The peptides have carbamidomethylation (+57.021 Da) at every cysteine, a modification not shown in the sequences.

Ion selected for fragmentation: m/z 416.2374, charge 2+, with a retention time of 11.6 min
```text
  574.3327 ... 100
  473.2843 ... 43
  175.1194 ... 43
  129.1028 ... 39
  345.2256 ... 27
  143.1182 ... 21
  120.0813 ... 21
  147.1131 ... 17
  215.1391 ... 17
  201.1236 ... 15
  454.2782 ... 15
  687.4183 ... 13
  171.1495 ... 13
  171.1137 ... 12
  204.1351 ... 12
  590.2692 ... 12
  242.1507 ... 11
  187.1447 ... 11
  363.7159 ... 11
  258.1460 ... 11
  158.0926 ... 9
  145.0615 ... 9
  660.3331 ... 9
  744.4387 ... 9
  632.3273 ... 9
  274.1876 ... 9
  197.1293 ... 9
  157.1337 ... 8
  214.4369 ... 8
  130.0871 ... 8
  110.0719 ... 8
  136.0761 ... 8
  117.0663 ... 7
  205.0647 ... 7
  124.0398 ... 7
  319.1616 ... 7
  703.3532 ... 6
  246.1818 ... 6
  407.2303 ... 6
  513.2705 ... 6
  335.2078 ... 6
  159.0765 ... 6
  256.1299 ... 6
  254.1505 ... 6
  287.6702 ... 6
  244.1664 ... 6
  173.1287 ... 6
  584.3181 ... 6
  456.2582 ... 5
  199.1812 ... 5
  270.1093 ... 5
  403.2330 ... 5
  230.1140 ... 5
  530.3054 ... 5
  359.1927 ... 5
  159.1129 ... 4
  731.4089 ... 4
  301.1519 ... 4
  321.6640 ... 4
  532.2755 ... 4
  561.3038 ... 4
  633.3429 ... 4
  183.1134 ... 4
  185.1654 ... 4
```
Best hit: SGLTQAVR
Assignment confidence: 99%
Modifications: none
Molecular formula: C34H62N12O12
Precursor mass error: -0.9 ppm
Matched intensity: 54%
Protein match: Oligoribonuclease, mitochondrial (smfn, F1QNX9)
Residues: 130-137
Species: Danio rerio
Order taken from the database: none
Ion assignments:
117.0663	a2
143.1182	internal-GL-28
145.0615	b2
158.0926	y1-17
171.1137	internal-GL
175.1194	y1
187.1447	internal-LT-28
197.1293	internal-LT-18
215.1391	internal-LT
230.1140	internal-TQ
258.1460	b3
274.1876	y2
287.6702	y5^2
301.1519	internal-TQA
335.2078	y6-18^2
345.2256	y3
359.1927	b4
363.7159	y7-18^2
407.2303	prec-18^2
456.2582	y4-17
473.2843	y4
574.3327	y5
687.4183	y6
744.4387	y7

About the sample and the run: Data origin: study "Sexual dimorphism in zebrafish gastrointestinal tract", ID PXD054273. The sample under study is from Danio rerio. The sample: material: gastrointestinal tract. The protease used was trypsin. Run on Q Exactive HF, fragmented with HCD.